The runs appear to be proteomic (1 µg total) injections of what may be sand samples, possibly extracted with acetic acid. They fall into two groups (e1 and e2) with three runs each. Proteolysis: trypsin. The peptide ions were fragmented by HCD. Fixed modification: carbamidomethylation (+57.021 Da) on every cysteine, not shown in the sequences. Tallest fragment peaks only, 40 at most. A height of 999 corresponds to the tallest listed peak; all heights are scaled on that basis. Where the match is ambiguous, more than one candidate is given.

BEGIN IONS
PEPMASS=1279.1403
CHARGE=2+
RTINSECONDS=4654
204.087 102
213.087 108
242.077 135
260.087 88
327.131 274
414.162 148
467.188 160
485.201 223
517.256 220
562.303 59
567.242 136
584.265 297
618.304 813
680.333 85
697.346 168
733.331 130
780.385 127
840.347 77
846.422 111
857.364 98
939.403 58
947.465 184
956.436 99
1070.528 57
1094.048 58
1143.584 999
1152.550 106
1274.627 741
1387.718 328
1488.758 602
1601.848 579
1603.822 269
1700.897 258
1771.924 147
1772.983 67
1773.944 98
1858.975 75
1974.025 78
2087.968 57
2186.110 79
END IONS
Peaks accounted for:
y10: 1143.584
y5: 618.304
y11: 1274.627
y13: 1488.758
y14: 1601.848
y12: 1387.718
int. PDNSAV: 584.265
int. PDN: 327.131
y15: 1700.897
int. PDNSA: 485.201
y4: 517.256
y8: 947.465
int. PDNS: 414.162
b6-H2O: 567.242
b3-H2O: 242.077
y6: 733.331
y7: 846.422
int. PD: 213.087
b12-H2O: 1152.550
b10: 956.436
b9: 857.364
b3: 260.087
b9-NH3: 840.347
y17: 1858.975
b10-NH3: 939.403
Likeliest peptide: DSGLPDNSAVLTIMPVTLDTPMNR
How sure: near certain, 99%
Could also be: n/a
PTMs: none; Molecular formula: C108H181N29O38S2; Monoisotopic mass: 2556.2564 Da; Backbone bonds with an ion: 13 of 23; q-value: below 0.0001; Stretches of unproven order: D1-G3, L4-N7, S8-A9, P15-V16, P21-R24